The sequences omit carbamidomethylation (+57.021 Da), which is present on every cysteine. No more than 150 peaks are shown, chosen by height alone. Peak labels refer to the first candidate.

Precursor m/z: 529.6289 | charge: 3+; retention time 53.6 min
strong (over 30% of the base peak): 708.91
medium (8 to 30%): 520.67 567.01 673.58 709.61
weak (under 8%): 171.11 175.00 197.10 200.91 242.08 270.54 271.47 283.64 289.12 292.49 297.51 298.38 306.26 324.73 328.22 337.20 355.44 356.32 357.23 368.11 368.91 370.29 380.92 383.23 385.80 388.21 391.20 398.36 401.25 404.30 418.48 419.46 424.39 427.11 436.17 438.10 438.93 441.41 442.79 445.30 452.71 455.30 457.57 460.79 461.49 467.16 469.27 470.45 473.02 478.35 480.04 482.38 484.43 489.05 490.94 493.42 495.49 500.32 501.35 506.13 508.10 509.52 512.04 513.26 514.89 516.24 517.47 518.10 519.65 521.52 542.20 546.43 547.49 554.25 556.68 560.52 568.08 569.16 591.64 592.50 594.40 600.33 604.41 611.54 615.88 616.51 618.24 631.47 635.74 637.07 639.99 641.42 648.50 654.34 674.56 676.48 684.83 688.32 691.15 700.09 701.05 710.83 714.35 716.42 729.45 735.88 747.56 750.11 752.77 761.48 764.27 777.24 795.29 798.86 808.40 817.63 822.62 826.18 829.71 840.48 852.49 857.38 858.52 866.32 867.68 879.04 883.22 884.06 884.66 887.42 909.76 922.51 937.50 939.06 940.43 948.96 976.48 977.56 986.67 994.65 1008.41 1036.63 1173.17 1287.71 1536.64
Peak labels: 648.50 y_6, 976.48 y_10, 489.05 y_10++, 567.01 y_11++ +R, 616.51 y_12++ +V, 673.58 y_13++ +N, 708.91 y_14++ +A, 473.02 y_14+++, 506.13 y_15+++ +V, 171.11 b_2 +AV, 700.09 y_14-H2O++, 977.56 y_10 iso1
Best match: AVANVRPGSSPAVYAK
Probability correct: 90%
Molecular formula: C70H115N21O21 | Monoisotopic mass: 1585.8576 Da | Error: +4.6 ppm | Share of listed intensity explained: 55% | Cleavages seen: 7 of 15 | Organism: Trichonephila clavipes | Termini: one end was not made by the enzyme | Order not shown by the fragments: P7-S10, P11-K16

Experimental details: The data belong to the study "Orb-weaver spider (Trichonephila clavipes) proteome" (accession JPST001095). The sample under study is from Trichonephila clavipes. Enzymatic digestion was performed using trypsin. Instrument = LTQ Orbitrap. Fragment masses are of low resolution, good to about 0.5 m/z.